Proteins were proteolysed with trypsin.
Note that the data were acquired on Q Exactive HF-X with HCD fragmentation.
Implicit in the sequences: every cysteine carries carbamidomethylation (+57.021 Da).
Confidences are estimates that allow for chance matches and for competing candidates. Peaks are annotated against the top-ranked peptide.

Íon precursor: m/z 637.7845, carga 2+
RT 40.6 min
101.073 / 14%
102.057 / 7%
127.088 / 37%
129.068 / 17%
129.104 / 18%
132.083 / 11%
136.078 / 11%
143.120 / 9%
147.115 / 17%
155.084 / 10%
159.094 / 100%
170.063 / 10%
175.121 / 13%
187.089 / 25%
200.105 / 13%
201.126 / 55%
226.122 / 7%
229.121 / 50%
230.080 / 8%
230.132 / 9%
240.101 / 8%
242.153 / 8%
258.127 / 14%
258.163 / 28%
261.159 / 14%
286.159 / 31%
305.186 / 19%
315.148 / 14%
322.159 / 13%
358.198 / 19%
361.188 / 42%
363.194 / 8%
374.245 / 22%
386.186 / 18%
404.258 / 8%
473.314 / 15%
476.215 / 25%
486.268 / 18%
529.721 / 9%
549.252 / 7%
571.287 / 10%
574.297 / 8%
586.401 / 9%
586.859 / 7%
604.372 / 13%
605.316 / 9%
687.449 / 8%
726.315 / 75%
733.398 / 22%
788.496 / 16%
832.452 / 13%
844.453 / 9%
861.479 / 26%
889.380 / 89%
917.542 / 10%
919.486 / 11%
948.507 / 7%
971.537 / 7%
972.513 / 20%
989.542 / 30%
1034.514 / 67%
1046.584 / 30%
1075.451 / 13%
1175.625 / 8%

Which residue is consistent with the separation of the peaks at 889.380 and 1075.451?
The step is 186.071; tryptophan (W) has residue mass 186.079 and matches it.

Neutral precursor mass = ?
Neutral mass: 1273.554 Da; formula: (m/z − 1.00728) × 2.

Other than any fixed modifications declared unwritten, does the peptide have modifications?
Yes, namely deamidation on N8.

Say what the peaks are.
y1 +R 175.121, y3 +GE 361.188, y4 +N(deam) 476.215, y6 +SY 726.315, y7 +Y 889.380, y8 +W 1075.451, b2 +AG 129.068, b3 +A 200.105, b4 +W 386.186, b5 +Y 549.252, y8-NH3++ 529.721, a2 101.073, int(GAW) 315.148, imm(E) 102.057, imm(Y) 136.078, imm(W) 159.094

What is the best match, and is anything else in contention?
- AGAWYSYN(deam)GER (confidence 0.99)

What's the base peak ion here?
m/z 159.094 is assigned as imm(W), that is, the immonium ion of tryptophan.

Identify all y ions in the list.
y1, y3, y4, y6, y7 and y8.

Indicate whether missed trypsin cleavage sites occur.
Zero.